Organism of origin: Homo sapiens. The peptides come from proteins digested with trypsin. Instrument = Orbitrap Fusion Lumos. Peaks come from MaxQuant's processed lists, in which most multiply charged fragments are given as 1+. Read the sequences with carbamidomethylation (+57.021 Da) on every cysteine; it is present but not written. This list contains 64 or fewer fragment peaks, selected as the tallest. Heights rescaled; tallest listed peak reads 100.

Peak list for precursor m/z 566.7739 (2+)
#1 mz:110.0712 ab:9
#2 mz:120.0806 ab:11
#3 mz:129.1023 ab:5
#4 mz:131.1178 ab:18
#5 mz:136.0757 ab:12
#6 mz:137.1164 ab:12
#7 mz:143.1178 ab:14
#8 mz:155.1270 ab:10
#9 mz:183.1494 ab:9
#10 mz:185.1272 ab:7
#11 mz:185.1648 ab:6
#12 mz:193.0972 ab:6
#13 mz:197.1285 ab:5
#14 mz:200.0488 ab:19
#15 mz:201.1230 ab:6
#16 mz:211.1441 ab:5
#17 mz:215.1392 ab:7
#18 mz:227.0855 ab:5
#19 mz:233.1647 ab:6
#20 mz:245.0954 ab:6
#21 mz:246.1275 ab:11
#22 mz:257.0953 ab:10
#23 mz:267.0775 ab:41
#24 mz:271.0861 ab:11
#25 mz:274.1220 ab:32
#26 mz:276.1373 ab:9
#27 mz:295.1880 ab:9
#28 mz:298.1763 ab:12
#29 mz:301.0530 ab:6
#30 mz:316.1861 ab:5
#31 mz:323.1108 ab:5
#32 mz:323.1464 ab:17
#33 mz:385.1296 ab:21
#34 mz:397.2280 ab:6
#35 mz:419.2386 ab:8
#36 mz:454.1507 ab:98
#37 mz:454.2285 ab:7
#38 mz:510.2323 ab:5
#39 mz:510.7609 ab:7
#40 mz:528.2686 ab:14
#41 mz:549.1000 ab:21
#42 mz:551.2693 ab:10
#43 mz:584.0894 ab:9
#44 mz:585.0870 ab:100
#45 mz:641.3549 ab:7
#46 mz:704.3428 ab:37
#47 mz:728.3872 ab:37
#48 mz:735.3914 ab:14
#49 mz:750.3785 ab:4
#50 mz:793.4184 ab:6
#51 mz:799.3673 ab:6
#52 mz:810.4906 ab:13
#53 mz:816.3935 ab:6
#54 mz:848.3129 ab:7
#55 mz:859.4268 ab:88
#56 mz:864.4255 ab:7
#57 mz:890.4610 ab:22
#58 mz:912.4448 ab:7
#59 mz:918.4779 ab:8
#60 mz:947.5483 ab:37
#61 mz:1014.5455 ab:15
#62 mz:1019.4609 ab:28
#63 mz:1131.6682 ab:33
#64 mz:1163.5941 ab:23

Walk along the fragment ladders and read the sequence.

From precursor m/z 566.7739 and charge 2+, the neutral mass comes to 1131.533 Da.

y ladder (C-terminus first), start = water + proton (19.018):
y1 155.1270: +136.1092 = K(+8.01)
y3 397.2280: +242.1010 = possibly N + Q
y4 528.2686: +131.0406 = M
y5 641.3549: +113.0863 = L/I
y6 728.3872: +87.0323 = S
y7 859.4268: +131.0396 = M
y8 1019.4609: +160.0341 = C(+57.02)
What is left from the last y ion to MH+: 113.08 = L/I

These steps get as far as LCMSLM[gap 242.1010]K(+8), leaving the gaps open. Leu and Ile weigh the same, so both are written L.

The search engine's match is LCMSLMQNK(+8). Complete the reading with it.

QN weighs 242.102, for the gap of 242.1010.
The peptide's calculated mass is 1131.533 Da.

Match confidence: high, 99%
Explained peaks:
m/z 155.1270: y1 +K(+8)
m/z 397.2280: y3 +QN
m/z 528.2686: y4 +M
m/z 641.3549: y5 +L
m/z 728.3872: y6 +S
m/z 859.4268: y7 +M
m/z 1019.4609: y8 +C
m/z 510.2323: y8^2
m/z 274.1220: b2 +LC
m/z 137.1164: y1-H2O
m/z 246.1275: a2